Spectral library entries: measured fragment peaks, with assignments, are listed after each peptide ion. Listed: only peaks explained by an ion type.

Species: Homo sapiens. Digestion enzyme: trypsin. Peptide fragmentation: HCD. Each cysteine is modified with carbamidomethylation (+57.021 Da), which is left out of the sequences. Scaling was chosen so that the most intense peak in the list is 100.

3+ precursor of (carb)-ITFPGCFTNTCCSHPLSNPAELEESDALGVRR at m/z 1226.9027
(240.134) 100 b2-H2O
(258.145) 100 b2
(977.004) 84 y18^2
(1637.736) 70 y29^2
(1092.494) 69 y29^3 13C
(671.430) 61 y6
(771.399) 49 y14^2
(120.081) 46 Imm-F
(157.097) 46 b1
(129.102) 40 a1
(336.219) 37 y6^2
(387.202) 32 b3-H2O
(1092.159) 30 y29^3
(175.119) 30 y1
(315.112) 28 internal PGC
(1481.185) 27 y26^2 13C
(1629.228) 22 y29-NH3^2
(622.832) 20 y11^2
(871.935) 19 y16^2
(1407.150) 19 y25^2
(828.420) 15 y15^2
(1356.624) 15 y24^2
(1589.210) 14 y28^2
(1249.080) 13 y22^2
(501.769) 12 y9^2
(1299.603) 12 y23^2
(462.179) 11 internal FPGC
(1480.686) 11 y26^2
(437.248) 11 y8^2
(566.290) 11 y10^2
(873.492) 10 y8
Confidence: almost certain, 99%

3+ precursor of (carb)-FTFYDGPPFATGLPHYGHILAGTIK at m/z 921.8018
(274.118) 100 b2-H2O
(292.128) 99 b2
(1306.722) 90 y12
(120.080) 63 Imm-F
(191.081) 59 b1
(421.185) 50 b3-H2O
(221.128) 40 internal TF-CO
(163.086) 39 a1
(400.253) 35 y4-H2O
(136.075) 35 Imm-Y
(995.546) 35 y19^2
(249.123) 33 internal TF
(231.112) 30 internal TF-H2O
(129.102) 28 y1-H2O
(489.301) 28 y5
(418.265) 24 y4
(1024.057) 24 y20^2
(909.549) 23 y9
(653.864) 21 y12^2
(602.387) 20 y6
(147.112) 19 y1
(1072.604) 17 y10
(947.012) 16 y18^2
(1476.815) 15 y14
(336.117) 15 internal YDG
(215.139) 15 internal TI
(235.118) 14 internal PH
(245.127) 14 internal PF
Confidence: almost certain, 99%